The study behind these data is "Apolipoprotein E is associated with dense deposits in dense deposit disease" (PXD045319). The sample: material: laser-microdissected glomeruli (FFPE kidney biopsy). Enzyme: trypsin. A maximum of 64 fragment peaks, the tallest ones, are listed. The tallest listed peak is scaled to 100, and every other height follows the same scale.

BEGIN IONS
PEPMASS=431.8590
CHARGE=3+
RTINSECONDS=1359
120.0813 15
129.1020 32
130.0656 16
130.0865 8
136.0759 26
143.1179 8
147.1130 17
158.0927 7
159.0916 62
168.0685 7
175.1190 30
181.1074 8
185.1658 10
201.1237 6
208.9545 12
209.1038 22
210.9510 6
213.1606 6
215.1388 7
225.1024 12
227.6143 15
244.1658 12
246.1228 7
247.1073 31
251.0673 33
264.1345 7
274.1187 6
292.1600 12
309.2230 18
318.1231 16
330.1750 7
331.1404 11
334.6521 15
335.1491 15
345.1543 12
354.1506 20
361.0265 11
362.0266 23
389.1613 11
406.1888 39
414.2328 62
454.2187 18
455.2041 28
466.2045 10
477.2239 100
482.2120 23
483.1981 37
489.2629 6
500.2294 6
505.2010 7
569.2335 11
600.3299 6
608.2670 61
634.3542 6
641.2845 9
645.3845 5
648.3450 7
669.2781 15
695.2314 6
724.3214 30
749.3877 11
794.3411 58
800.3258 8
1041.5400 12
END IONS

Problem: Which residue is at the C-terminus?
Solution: R, arginine.

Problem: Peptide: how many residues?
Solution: Residues: 10.

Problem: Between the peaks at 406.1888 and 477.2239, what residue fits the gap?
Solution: For a gap of 71.0351, the match is alanine (A), with residue mass 71.0371.

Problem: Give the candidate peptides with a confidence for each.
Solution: QYAHWMAAC(+57.02)R
Estimated confidence: 99%

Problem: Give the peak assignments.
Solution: 136.0759 [Y immonium], 158.0927 [y1-17], 159.0916 [W immonium], 175.1190 [y1], 181.1074 [internal AH-28], 209.1038 [internal AH], 264.1345 [a2], 274.1187 [b2-18], 318.1231 [y2-17], 334.6521 [b5-18(2+)], 335.1491 [y2], 345.1543 [b3-18], 389.1613 [y3-17], 406.1888 [y3], 466.2045 [y7(2+)], 477.2239 [y4], 482.2120 [b4-18], 483.1981 [b4-17], 500.2294 [b4], 608.2670 [y5], 669.2781 [b5-17], 794.3411 [y6], 800.3258 [b6-17]

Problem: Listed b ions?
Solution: b4.